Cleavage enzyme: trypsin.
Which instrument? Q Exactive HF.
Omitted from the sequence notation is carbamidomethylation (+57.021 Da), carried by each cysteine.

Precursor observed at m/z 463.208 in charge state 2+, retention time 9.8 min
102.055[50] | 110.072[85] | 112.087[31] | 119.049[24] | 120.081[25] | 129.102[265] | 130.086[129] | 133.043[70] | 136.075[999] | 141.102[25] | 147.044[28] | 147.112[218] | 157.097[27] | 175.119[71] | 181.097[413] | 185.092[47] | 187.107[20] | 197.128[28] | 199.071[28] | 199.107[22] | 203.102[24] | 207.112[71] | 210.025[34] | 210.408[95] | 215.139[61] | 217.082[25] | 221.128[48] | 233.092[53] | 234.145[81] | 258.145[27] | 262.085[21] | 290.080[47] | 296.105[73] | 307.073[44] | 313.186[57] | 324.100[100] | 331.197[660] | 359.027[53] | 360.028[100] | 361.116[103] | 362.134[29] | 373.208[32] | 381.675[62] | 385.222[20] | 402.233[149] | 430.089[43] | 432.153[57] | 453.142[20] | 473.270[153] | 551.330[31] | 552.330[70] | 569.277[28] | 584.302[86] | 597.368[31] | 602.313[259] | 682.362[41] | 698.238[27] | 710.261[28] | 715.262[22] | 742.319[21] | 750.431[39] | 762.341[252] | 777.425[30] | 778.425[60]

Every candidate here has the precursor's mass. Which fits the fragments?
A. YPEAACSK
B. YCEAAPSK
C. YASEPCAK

B, which is YCEAAPSK.

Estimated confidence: 99%
Annotated peaks: 102.055 immonium E, 129.102 y1-H2O, 130.086 y1-NH3, 133.043 immonium C(cam), 136.075 immonium Y, 147.112 y1, 157.097 int PS-CO, 185.092 int PS, 234.145 y2, 262.085 int CE-CO, 290.080 int CE, 296.105 a2, 313.186 y3-H2O, 324.100 b2, 331.197 y3, 361.116 int CEA, 381.675 y7^2+, 402.233 y4, 432.153 int CEAA, 453.142 b3, 473.270 y5, 584.302 y6-H2O, 602.313 y6, 762.341 y7